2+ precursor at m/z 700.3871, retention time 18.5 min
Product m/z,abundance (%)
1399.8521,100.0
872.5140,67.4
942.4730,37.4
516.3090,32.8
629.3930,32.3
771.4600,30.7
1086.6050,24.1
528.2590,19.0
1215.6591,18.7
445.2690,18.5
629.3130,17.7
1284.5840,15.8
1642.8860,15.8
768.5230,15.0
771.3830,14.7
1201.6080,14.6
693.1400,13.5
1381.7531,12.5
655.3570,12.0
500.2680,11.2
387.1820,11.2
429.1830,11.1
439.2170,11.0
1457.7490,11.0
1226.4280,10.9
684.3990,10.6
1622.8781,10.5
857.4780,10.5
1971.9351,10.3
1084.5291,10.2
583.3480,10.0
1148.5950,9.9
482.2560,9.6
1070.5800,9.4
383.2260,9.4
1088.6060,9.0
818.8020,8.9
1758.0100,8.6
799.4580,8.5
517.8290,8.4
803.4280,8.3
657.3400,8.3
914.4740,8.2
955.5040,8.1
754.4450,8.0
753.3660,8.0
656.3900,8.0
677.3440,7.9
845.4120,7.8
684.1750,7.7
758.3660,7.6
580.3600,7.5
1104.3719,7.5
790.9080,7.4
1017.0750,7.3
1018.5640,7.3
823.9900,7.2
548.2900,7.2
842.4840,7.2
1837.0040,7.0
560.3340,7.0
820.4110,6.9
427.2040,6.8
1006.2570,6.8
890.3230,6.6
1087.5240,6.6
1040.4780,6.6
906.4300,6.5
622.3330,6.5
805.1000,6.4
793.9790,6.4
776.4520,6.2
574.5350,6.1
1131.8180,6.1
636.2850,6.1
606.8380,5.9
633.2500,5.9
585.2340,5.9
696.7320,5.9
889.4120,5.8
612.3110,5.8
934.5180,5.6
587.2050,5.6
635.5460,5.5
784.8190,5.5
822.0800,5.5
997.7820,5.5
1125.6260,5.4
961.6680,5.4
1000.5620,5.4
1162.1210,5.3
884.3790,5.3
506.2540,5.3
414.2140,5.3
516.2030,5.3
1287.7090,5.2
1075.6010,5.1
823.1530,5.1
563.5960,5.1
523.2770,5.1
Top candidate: LAEDVTAALAKQGL
Estimated probability: 99%
Alternatives: none in contention
Modified residues: none | Molecular formula: C61H106N16O21 | Calculated mass: 1398.7718 Da | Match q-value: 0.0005 | Observed mass: 1398.760 Da
Fragment matches:
- int DVTA, 387.1820
- b(4), 429.1830
- y(4), 445.2690
- a(5), 500.2680
- y(5), 516.3090
- b(5), 528.2590
- b(6), 629.3130
- y(6), 629.3930
- b(8)-H2O, 753.3660
- y(8)-NH3, 754.4450
- b(8), 771.3830
- y(8), 771.4600
- y(9), 872.5140
- b(10), 955.5040
- y(11), 1086.6050
- y(12), 1215.6591

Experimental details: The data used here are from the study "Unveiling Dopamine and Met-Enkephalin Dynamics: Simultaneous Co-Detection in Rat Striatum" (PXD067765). The sample analysed here came from Rattus norvegicus. Sample conditions: material: striatal slice releasate; extract: C18 microbead capture. Take into account that no protease digestion was applied to these peptides. Analysis was carried out on timsTOF Pro 2.